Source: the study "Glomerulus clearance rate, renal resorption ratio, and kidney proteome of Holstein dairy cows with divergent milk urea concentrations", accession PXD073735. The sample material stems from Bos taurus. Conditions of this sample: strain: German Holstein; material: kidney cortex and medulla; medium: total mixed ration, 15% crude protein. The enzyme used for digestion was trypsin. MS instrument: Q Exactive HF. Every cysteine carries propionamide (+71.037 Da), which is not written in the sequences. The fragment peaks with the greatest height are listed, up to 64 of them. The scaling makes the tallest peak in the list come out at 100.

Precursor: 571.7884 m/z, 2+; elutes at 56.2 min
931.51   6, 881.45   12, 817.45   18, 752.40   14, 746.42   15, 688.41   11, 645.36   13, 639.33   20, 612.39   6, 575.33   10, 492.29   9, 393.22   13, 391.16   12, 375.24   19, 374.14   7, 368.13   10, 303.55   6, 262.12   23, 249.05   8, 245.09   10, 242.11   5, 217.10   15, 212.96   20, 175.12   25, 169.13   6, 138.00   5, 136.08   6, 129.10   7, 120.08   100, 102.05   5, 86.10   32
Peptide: FNELM(+15.99)VAFR
Posterior probability: 99%
Mods: oxidation on M5; Chemical formula: C52H79N13O14S; Calculated mass: 1141.5590 Da; Cleavages seen: 6 of 8; Source protein: NADPH-dependent 3-demethoxyubiquinone 3-hydroxylase, mitochondrial (COQ7, Q2TBW2); Location: 97-105; Species: Bos taurus; Neutral mass: 1141.562 Da
Interpreted peaks:
ion	m/z
immonium L/I	86.10
immonium E	102.05
immonium F	120.08
y1	175.12
b2-NH3	245.09
b2	262.12
b3-NH3	374.14
b3	391.16
y3	393.22
y4	492.29
y5-CH4SO	575.33
y5	639.33
y6-CH4SO	688.41
y6	752.40
y7-CH4SO	817.45
y7	881.45